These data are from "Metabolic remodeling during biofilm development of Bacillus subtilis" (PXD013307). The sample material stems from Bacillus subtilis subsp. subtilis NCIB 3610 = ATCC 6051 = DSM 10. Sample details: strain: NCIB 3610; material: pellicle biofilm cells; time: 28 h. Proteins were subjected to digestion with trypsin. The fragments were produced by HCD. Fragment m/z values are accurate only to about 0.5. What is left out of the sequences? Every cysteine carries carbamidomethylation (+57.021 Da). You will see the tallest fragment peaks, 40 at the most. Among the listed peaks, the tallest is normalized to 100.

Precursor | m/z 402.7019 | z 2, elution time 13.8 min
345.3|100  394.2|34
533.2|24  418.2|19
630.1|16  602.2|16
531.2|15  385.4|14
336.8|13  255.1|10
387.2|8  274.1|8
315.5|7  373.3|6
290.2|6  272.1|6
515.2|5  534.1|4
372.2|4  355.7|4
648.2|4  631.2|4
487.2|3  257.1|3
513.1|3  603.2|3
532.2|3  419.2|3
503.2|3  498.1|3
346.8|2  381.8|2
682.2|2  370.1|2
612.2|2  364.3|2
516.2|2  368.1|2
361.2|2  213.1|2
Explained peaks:
- y2, 274.1
- y3, 361.2
- y4, 418.2
- y5, 533.2
- y6²⁺, 345.3
- b2, 272.1
- b3, 387.2
- b5, 531.2
- b6, 630.1
- y2-NH3, 257.1
- y5-H2O, 515.2
- b2-NH3, 255.1
- b3-NH3, 370.1
- b5-H2O, 513.1
- b6-H2O, 612.2
- a5, 503.2
- a6, 602.2
- y4 isotope, 419.2
- b5 isotope, 532.2
- y5 isotope, 534.1
- b6 isotope, 631.2
Peptide: DRDGSVR (prob. 99%)
PTMs: none
Elemental formula: C30H53N13O13
Precursor error: +0.8 ppm
Source protein: Uncharacterized aromatic compound monooxygenase YhjG (yhjG, O07561)
Order not shown by the fragments: none